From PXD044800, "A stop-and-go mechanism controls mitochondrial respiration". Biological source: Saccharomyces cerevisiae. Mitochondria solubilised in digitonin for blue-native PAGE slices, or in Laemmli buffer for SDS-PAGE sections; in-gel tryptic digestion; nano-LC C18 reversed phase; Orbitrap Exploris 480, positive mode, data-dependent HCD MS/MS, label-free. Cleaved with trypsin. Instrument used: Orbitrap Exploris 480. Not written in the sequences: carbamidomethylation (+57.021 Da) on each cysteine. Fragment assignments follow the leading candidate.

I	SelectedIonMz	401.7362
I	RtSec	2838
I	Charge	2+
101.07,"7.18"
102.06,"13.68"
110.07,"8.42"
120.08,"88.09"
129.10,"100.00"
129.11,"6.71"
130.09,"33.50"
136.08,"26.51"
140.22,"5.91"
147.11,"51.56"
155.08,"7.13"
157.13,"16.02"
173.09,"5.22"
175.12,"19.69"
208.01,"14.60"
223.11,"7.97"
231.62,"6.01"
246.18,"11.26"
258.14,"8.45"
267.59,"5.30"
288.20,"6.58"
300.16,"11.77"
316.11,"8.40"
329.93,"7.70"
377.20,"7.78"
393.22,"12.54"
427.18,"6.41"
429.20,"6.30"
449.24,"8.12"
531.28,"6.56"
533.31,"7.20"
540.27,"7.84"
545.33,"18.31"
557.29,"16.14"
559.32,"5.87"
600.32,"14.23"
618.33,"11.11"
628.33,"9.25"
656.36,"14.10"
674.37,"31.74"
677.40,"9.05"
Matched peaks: 129.10 = y1-H2O, 147.11 = y1, 130.09 = y1-NH3, 674.37 = y6, 545.33 = y5, 557.29 = b5, 656.36 = b6, 102.06 = immonium E, 393.22 = prec-NH3++, 300.16 = int(GEL), 246.18 = y2, 258.14 = b2, 316.11 = int(EGE), 540.27 = b5-NH3, 427.18 = b4-NH3, 429.20 = int(EGEL)
ID: KEGELVK, probability 0.95
Modifications: none
Calculated monoisotopic mass: 801.4596 Da
Explained intensity: 53%
Bond coverage: 4 of 6
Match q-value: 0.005
Source protein: ATP synthase subunit alpha, mitochondrial (ATP1, P07251)
Residues: 120-126
Protein's organism: Saccharomyces cerevisiae
Cleavage: one end was not made by the enzyme